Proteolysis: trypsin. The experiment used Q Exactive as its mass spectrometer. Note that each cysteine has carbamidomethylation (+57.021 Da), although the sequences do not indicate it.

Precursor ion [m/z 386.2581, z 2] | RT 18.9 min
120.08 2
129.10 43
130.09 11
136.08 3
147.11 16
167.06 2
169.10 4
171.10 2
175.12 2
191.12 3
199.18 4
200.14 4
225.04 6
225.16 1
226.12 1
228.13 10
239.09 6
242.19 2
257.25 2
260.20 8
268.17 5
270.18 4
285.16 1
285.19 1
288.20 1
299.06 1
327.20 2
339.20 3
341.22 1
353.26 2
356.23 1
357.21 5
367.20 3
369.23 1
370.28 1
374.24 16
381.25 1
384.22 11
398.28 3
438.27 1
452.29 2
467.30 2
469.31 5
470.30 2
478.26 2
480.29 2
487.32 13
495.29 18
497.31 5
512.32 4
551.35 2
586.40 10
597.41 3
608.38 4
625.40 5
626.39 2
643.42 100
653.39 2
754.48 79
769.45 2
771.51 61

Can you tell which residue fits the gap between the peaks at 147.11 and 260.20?
The spacing comes out at 113.09. That corresponds to leucine or isoleucine (L/I), residue mass 113.08.

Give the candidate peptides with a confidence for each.
KGVINLK
Confidence in the match: 99%

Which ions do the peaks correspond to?
ion	m/z
y1-H2O	129.10
y1-NH3	130.09
y1	147.11
b2-NH3	169.10
IN-CO internal	200.14
IN internal	228.13
y2-H2O	242.19
y2	260.20
b3-NH3	268.17
GVI internal	270.18
b3	285.19
VIN internal	327.20
INL internal	341.22
y3-H2O	356.23
y3-NH3	357.21
a4	370.28
y3	374.24
b4-NH3	381.25
GVIN internal	384.22
b4	398.28
y4-H2O	469.31
y4	487.32
b5-NH3	495.29
b5	512.32
y5	586.40
a6	597.41
b6-NH3	608.38
b6	625.40
y6-NH3	626.39
y6	643.42
p	771.51

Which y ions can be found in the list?
y1, y2, y3, y4, y5 and y6.

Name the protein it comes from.
Rhoptry protein (PF3D7_1229300, Q8I5C6), residues 142 to 148.